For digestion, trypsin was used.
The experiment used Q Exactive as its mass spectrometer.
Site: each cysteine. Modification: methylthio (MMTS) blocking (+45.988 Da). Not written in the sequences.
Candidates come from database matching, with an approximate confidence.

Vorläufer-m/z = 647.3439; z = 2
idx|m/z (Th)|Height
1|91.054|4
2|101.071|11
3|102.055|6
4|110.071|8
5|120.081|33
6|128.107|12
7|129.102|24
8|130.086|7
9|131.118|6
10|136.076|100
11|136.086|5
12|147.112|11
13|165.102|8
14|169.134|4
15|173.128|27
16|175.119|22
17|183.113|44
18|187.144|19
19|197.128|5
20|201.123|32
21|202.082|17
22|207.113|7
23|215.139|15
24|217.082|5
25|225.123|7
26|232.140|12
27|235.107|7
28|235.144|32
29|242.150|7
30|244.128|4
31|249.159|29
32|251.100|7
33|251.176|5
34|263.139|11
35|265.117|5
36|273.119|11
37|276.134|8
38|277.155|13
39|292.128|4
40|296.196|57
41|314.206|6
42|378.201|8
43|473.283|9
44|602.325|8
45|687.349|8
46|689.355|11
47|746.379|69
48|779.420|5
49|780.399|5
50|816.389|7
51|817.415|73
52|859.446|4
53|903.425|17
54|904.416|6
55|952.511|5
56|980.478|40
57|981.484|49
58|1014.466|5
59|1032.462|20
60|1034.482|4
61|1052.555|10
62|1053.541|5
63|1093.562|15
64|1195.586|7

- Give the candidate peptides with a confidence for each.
    VTLYAGSEQLGR 0.99

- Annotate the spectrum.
  y1 +R (175.119); y2 +G (232.140); y4 +QL (473.283); y5 +E (602.325); y6 +S (689.355); y7 +G (746.379); y8 +A (817.415); y9 +Y (980.478); y10 +L (1093.562); b2 +VT (201.123); b3 +L (314.206); b2-H2O (183.113); b3-H2O (296.196); a2 (173.128); int TL-CO (187.144); int TL-H2O (197.128); int YA-CO (207.113); int TL (215.139); int SE (217.082); int YA (235.107); int QL (242.150); int LY-CO (249.159); int LY (277.155); int YAG (292.128); int TLY (378.201); immonium Q (101.071); immonium E (102.055); immonium Y (136.076); y9 13C (981.484)

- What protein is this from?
  Uncharacterized protein LOC103508946 isoform X1 (LOC103508946, A0A1S3D0K9), residues 34 to 45.

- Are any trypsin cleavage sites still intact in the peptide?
  Count: 0.

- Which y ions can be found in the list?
  y1, y2, y4, y5, y6, y7, y8, y9 and y10.